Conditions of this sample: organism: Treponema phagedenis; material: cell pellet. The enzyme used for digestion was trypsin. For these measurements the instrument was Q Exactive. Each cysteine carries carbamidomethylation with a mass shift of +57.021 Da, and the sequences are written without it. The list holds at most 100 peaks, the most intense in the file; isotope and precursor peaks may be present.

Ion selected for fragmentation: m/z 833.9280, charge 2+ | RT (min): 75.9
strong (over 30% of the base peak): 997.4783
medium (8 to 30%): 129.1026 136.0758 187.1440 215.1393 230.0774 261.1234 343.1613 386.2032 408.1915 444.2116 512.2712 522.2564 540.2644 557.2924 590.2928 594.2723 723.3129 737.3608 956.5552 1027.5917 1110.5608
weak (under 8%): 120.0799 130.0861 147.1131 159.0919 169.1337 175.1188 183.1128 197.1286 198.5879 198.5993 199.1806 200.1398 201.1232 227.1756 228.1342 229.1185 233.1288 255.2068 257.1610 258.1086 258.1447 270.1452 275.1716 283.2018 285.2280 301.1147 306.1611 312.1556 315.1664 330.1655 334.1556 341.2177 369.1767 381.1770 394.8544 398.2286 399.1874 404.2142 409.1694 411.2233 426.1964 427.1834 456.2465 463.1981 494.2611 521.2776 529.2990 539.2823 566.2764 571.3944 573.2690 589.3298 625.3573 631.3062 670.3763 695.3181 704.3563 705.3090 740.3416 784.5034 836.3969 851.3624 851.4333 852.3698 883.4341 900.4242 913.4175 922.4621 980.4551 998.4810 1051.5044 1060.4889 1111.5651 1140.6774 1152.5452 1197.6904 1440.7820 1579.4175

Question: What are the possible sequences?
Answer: TLDNLIPYFWEQK (prob. 99%)

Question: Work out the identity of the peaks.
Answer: 120.0799 [F immonium] | 129.1026 [y1-H2O+] | 130.0861 [y1-NH3+] | 136.0758 [Y immonium] | 147.1131 [y1+] | 159.0919 [W immonium] | 187.1440 [a2+] | 197.1286 [b2-H2O+] | 199.1806 [int(LI-CO)] | 200.1398 [int(NL-CO)] | 201.1232 [int(LD-CO)] | 215.1393 [b2+] | 227.1756 [int(LI)] | 228.1342 [int(NL)] | 229.1185 [int(LD)] | 230.0774 [int(DN)] | 233.1288 [int(PY-CO)] | 257.1610 [y2-H2O+] | 258.1086 [int(EQ)] | 258.1447 [y2-NH3+] | 261.1234 [int(PY)] | 275.1716 [y2+] | 306.1611 [int(FW-CO)] | 312.1556 [b3-H2O+] | 330.1655 [b3+] | 334.1556 [int(FW)] | 341.2177 [int(NLI)] | 343.1613 [int(LDN)] | 386.2032 [y3-H2O+] | 404.2142 [y3+] | 408.1915 [int(PYF)] | 426.1964 [b4-H2O+] | 427.1834 [b4-NH3+] | 444.2116 [b4+] | 456.2465 [int(LDNL)] | 463.1981 [int(FWE)] | 521.2776 [int(IPYF)] | 529.2990 [a5+] | 539.2823 [b5-H2O+] | 540.2644 [b5-NH3+] | 557.2924 [b5+] | 573.2690 [y4-NH3+] | 590.2928 [y4+] | 594.2723 [int(PYFW)] | 670.3763 [b6+] | 723.3129 [int(PYFWE)] | 737.3608 [y5+] | 900.4242 [y6+] | 980.4551 [y7-NH3+] | 997.4783 [y7+] | 998.4810 [y7+ isotope] | 1110.5608 [y8+] | 1111.5651 [y8+ isotope]

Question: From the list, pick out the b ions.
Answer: b2, b3, b4, b5 and b6.

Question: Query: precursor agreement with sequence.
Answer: Calculated m/z: 833.9274; error: +0.7 ppm.

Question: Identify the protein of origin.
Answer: Uncharacterized protein (TPHV1_20140, A0A0B7GT15, Treponema phagedenis), residues 198 to 210 (shared; other genes: 1).

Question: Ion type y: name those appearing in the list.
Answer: y1, y2, y3, y4, y5, y6, y7 and y8.